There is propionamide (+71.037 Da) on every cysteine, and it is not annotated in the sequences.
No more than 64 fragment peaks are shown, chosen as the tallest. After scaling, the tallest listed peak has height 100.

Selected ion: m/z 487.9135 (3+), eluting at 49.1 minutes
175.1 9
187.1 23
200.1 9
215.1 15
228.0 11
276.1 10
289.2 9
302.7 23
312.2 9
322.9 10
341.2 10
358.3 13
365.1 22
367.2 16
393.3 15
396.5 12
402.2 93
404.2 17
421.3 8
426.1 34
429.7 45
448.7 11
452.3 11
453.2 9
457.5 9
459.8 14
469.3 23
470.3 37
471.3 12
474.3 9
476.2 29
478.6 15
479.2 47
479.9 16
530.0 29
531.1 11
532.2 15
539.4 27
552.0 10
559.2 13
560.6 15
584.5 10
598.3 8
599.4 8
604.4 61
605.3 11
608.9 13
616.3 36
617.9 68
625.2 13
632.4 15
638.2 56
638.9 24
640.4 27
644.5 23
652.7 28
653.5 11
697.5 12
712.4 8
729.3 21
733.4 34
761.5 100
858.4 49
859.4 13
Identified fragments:
200.1: a2
276.1: y2
365.1: b7^2
367.2: y6^2
404.2: y3
429.7: b8^2
452.3: y8^2
530.0: b10^2
559.2: b5
598.3: b6-H2O
604.4: y5
605.3: y5+i
616.3: b6
617.9: y11^2
729.3: b7
733.4: y6
858.4: b8
859.4: b8+i
Leading candidate: NIEAMGLEISQEK (prob. 99%)
Modifications: none
Formula: C61H104N16O23S
Theoretical neutral mass: 1460.7181 Da
Mass error: +0.4 ppm
Intensity explained: 33%
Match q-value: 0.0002

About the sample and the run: Sample details: run type: fraction series; organism: Methanosaeta and Candidatus Velamenicoccus archaeovorus (enrichment culture); material: cells; medium: methanogenic medium with limonene as carbon source; extract: 10 000 S pellet (10kS cells); fraction: gel slice 02. Proteolytic enzyme: trypsin. Acquired on LTQ Orbitrap Velos with CID. The fragment scans are low resolution (about ±0.5 m/z).